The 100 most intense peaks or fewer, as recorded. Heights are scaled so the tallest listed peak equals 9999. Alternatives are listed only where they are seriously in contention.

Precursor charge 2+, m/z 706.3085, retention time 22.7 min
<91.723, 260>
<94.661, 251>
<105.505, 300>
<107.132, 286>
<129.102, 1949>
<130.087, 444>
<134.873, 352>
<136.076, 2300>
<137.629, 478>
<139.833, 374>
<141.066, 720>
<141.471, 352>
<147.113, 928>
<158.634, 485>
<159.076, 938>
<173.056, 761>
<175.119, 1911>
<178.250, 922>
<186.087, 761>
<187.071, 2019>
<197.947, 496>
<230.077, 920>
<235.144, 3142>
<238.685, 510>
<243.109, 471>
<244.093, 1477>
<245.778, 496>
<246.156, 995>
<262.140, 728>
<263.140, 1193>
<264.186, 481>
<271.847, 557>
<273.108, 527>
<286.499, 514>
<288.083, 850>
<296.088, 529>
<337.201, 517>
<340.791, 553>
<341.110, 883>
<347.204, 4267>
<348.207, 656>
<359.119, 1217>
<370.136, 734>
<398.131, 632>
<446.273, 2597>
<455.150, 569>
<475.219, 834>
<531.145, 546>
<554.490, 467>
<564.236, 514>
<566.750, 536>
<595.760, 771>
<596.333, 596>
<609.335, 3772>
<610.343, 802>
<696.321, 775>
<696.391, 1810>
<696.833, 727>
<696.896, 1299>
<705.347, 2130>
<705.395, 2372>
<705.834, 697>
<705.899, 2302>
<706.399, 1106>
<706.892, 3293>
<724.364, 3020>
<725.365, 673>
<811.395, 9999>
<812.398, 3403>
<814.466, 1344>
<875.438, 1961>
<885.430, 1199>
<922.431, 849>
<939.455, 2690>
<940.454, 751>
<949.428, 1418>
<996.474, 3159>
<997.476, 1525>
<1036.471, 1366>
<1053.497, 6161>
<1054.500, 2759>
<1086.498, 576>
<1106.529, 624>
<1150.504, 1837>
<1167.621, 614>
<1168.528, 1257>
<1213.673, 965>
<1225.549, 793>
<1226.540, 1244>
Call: AN[Deamidated]GDGGQSDYVTAR, highly likely
Modifications: deamidation on N2
Calculated monoisotopic mass: 1410.6012 Da
Precursor mass error: +0.9 ppm
Backbone bonds with an ion: 12 of 13
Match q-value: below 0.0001
Measured neutral mass: 1410.602 Da
Fragment ions: 136.076: Y immonium, 159.076: a2, 173.056: int(N[Deamidated]G), 175.119: y1, 186.087: int(GQ), 187.071: b2, 230.077: int(GDG), 235.144: int(YV-CO), 243.109: int(GGQ), 244.093: b3, 246.156: y2, 263.140: int(YV), 288.083: int(N[Deamidated]GD), 341.110: b4-H2O, 347.204: y3, 348.207: y3 M+1, 359.119: b4, 398.131: b5-H2O, 446.273: y4, 455.150: b6-H2O, 609.335: y5, 610.343: y5 M+1, 724.364: y6, 725.365: y6 M+1, 811.395: y7, 812.398: y7 M+1, 922.431: y8-NH3, 939.455: y8, 940.454: y8 M+1, 996.474: y9, 997.476: y9 M+1, 1036.471: y10-NH3, 1053.497: y10, 1054.500: y10 M+1, 1150.504: y11-H2O, 1168.528: y11, 1225.549: y12

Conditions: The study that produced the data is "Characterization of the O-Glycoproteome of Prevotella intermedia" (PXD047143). This one is from Prevotella intermedia ATCC 25611 = DSM 20706. Sample details: strain: ATCC 25611. The enzyme used for digestion was trypsin. Spectrometer: Orbitrap Fusion Lumos.